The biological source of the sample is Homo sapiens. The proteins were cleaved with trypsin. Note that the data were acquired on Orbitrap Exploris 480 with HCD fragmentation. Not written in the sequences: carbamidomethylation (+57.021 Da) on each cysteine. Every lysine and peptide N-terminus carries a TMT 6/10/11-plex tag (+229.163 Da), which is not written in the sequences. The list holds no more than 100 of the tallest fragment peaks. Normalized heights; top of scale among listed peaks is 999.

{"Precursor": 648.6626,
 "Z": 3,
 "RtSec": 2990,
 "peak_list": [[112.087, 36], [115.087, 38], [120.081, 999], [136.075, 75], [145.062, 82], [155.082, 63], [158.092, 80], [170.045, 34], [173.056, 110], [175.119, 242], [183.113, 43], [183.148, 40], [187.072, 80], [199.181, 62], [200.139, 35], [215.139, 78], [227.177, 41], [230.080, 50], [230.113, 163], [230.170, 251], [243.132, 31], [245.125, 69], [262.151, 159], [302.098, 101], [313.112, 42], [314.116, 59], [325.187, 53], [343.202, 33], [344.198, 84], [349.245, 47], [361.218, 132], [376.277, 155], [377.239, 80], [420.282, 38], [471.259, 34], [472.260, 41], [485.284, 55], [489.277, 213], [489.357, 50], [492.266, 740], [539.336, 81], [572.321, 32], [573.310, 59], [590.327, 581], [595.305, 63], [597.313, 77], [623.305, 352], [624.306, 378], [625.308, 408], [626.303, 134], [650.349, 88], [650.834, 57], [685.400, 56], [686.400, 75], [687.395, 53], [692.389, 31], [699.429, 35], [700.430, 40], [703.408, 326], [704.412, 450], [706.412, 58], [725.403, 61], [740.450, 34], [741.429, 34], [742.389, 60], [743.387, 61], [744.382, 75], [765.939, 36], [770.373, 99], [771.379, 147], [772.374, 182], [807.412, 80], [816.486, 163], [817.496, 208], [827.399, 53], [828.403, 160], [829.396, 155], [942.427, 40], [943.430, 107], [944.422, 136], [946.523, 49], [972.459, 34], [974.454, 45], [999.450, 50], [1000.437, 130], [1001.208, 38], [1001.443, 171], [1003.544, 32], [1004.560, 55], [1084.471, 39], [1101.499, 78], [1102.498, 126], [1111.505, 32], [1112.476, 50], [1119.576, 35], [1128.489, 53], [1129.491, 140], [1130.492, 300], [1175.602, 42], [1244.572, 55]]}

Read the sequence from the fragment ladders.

Neutral precursor mass: 1942.966 Da, from m/z 648.6626 at charge 3+.

The y-ion series, read from the C-terminus, with a start of 19.018 (water plus a proton):
y1 175.119: +156.101 = R
y2 262.151: +87.032 = S
y3 361.218: +99.067 = V
y4 489.277: +128.059 = Q
y5 590.327: +101.050 = T
y6 703.408: +113.081 = L/I
y7 816.486: +113.078 = L/I
Step from the last y ion to MH+: 1127.49 = a stretch of undetermined residues

The b series is read from the N-terminus and starts from a proton (1.007):
b1 377.239: +376.232 = F with the terminal +229.16
b2 492.266: +115.027 = D
b3 623.305: +131.039 = M
b4 770.373: +147.068 = F
b5 827.399: +57.026 = G
b6 942.427: +115.028 = D
b7 999.450: +57.023 = G
b8 1128.489: +129.039 = E

Calculated mass 1942.966 Da; matched peptide FDMFGDGELLTQVSR. The mass differences alone cannot distinguish L from I.

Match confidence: near certain, 99%
Identified fragments: imm. R-NH3 = 112.087; imm. F = 120.081; int GD-CO = 145.062; y1-NH3 = 158.092; int GD = 173.056; y1 = 175.119; int GE = 187.072; int LL-CO = 199.181; int LT = 215.139; int LL = 227.177; int TQ = 230.113; whole tag = 230.170; int EL = 243.132; y2-NH3 = 245.125; y2 = 262.151; int DGE = 302.098; y3-NH3 = 344.198; a1 = 349.245; y3 = 361.218; b1 = 377.239; y4 = 489.277; b2 = 492.266; y5-H2O = 572.321; y5 = 590.327; a3 = 595.305; b3 = 623.305; y6-H2O = 685.400; y6 = 703.408; b4 = 770.373; y7 = 816.486; b5 = 827.399; b6 = 942.427; b7 = 999.450; b8 = 1128.489